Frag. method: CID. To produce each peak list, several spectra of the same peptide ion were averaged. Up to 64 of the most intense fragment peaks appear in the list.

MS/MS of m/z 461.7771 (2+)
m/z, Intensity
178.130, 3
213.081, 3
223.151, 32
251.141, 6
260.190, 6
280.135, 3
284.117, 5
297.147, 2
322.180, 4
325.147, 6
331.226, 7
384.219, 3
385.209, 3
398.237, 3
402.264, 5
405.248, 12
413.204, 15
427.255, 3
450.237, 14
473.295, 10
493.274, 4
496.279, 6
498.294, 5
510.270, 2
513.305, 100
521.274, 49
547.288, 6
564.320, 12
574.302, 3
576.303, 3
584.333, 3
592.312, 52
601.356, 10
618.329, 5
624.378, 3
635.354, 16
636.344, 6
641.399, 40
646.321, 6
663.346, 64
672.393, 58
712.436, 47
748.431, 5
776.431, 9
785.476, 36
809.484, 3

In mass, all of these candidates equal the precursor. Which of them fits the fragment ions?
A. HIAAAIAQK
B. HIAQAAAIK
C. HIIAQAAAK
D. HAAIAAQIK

Answer: B

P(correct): 99%
Peak assignments:
m/z 260.190: y2
m/z 331.226: y3
m/z 402.264: y4
m/z 473.295: y5
m/z 601.356: y6
m/z 672.393: y7
m/z 785.476: y8
m/z 251.141: b2
m/z 322.180: b3
m/z 450.237: b4
m/z 521.274: b5
m/z 592.312: b6
m/z 663.346: b7
m/z 776.431: b8
m/z 584.333: y6-NH3
m/z 574.302: b6-H2O
m/z 646.321: b7-NH3
m/z 223.151: a2
m/z 493.274: a5
m/z 564.320: a6
m/z 635.354: a7
m/z 748.431: a8
m/z 384.219: IAQA internal